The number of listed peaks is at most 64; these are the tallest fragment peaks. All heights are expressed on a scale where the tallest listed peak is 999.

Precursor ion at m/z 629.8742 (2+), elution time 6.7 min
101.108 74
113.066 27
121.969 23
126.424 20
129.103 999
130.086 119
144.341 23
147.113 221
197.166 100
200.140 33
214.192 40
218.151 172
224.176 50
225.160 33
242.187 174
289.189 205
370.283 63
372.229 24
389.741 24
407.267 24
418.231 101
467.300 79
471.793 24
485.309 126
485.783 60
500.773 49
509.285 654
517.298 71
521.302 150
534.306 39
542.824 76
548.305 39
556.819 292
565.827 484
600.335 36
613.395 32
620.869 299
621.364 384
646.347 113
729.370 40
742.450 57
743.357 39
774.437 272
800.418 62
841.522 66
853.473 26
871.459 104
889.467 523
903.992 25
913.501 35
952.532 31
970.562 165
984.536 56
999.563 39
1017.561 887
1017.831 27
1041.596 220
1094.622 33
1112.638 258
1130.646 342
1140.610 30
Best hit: KIKDKEVEAAK
Confidence: 99%
Lower-ranked matches: none
Formula: C55H99N15O18
Precursor error: +3.6 ppm
Share of listed intensity explained: 90%
Source protein: Phosphate-binding protein (pstS, Q728X5)
Residues: 81-91
Organism: Nitratidesulfovibrio vulgaris
Annotated peaks: [(101.11, "a1"), (129.10, "y1-H2O"), (130.09, "y1-NH3"), (147.11, "y1"), (200.14, "y2-H2O"), (214.19, "a2"), (218.15, "y2"), (224.18, "b2-H2O"), (225.16, "b2-NH3"), (242.19, "b2"), (289.19, "y3"), (370.28, "b3"), (372.23, "int KDK"), (418.23, "y4"), (467.30, "b4-H2O"), (485.31, "b4"), (485.78, "b8++"), (500.77, "y9-NH3++"), (509.29, "y9++"), (517.30, "y5"), (521.30, "b9++"), (548.31, "b10-NH3++"), (556.82, "b10++"), (565.83, "y10++"), (620.87, "precursor-H2O++"), (621.36, "precursor-NH3++"), (646.35, "y6"), (742.45, "b6"), (774.44, "y7"), (841.52, "b7"), (871.46, "y8-H2O"), (889.47, "y8"), (970.56, "b8"), (1017.56, "y9"), (1041.60, "b9"), (1094.62, "b10-H2O"), (1112.64, "b10"), (1130.65, "y10")]

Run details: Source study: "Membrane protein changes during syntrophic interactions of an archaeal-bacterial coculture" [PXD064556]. Species in the dataset: Nitratidesulfovibrio vulgaris str. Hildenborough and Methanococcus maripaludis S2. Protease for the digest: trypsin. The mass spectrometer used was Orbitrap Exploris 480, with HCD as the fragmentation method.